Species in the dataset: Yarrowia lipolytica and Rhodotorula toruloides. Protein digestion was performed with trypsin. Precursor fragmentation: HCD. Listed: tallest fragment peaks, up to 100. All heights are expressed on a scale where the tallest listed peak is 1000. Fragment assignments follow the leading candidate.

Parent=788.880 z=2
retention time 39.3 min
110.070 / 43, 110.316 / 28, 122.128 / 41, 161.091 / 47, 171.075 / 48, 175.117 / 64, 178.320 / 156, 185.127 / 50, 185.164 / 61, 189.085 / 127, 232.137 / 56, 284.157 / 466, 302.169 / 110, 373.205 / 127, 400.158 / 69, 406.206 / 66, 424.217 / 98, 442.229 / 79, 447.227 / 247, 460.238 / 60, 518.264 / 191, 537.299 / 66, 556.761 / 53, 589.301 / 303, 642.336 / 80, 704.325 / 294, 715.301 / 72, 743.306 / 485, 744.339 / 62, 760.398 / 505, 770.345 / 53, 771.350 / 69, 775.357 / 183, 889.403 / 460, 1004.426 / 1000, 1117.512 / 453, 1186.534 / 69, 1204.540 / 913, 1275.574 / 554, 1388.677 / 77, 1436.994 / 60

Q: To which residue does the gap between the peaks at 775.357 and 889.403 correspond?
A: The separation is 114.046, consistent with asparagine (N) at residue mass 114.043.

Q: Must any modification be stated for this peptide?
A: None to report.

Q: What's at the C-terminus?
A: Arginine (R)

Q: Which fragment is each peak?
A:
m/z 1004.426: y11
m/z 1204.540: y13
m/z 1275.574: y14
m/z 284.157: b3-H2O
m/z 889.403: y10
m/z 1117.512: y12
m/z 589.301: y7
m/z 704.325: y8
m/z 447.227: y5
m/z 518.264: y6
m/z 775.357: y9
m/z 373.205: b4
m/z 189.085: b2
m/z 302.169: b3
m/z 442.229: b5-H2O
m/z 1388.677: y15
m/z 1186.534: y13-H2O
m/z 175.117: y1
m/z 460.238: b5
m/z 232.137: y2
m/z 185.127: int IA
m/z 171.075: b2-H2O
m/z 161.091: a2

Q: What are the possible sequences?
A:
  STIASLDNADAAGGTGR 99%

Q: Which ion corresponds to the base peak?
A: It is y11 at m/z 1004.426: the last 11 residues (DNADAAGGTGR), charge 1+.